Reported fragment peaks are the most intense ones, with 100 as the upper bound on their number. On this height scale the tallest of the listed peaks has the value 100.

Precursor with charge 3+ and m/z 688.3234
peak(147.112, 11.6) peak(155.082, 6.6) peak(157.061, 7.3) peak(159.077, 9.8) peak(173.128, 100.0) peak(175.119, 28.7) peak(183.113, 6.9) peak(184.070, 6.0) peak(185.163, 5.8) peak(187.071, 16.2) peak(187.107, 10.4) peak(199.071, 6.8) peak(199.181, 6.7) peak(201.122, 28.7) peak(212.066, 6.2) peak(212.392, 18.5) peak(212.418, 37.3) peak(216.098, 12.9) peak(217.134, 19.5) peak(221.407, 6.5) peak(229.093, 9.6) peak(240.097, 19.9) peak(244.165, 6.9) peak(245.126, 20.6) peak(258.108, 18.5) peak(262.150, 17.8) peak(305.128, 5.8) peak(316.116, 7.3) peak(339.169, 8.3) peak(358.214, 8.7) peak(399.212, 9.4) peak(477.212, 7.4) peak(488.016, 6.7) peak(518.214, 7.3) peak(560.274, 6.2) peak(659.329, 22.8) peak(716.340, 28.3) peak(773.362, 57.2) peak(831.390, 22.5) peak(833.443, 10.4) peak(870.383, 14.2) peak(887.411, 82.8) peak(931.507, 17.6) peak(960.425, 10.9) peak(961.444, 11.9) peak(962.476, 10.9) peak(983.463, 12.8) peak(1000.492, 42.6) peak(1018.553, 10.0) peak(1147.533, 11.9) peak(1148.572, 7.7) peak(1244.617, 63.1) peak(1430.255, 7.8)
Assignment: SITNNSSDPFLNGGPYHSR, 99%
Molecular formula: C88H131N27O31 | Precursor error: -1.0 ppm | Share of listed intensity explained: 60% | Bond coverage: 10 of 18 | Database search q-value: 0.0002 | From protein: WW domain-containing transcription regulator protein 1 (WWTR1, Q9GZV5) | Protein positions: 290-308 | Taxon: Homo sapiens | Precursor neutral mass: 2061.948 Da | Residues whose order the peaks leave open: S1-I2, T3-D8, P9-F10, P15-Y16
Peaks accounted for:
| m/z | ion |
|---|---|
| 155.082 | int GP |
| 173.128 | a2 |
| 175.119 | y1 |
| 183.113 | b2-H2O |
| 201.122 | b2 |
| 216.098 | int TN |
| 229.093 | int NN |
| 245.126 | y2-NH3 |
| 262.150 | y2 |
| 358.214 | int PFL |
| 399.212 | y3 |
| 659.329 | y5 |
| 716.340 | y6 |
| 773.362 | y7 |
| 870.383 | y8-NH3 |
| 887.411 | y8 |
| 983.463 | y9-NH3 |
| 1000.492 | y9 |
| 1244.617 | y11 |

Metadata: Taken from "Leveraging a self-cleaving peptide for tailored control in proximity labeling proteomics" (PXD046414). Taxon: Homo sapiens. Recorded for this sample: material: cells; extract: streptavidin pull-down of biotinylated proteins. The enzyme used for digestion was trypsin. Mass spectrometer: Q Exactive HF. Peaks come from MaxQuant's processed lists, in which most multiply charged fragments are given as 1+.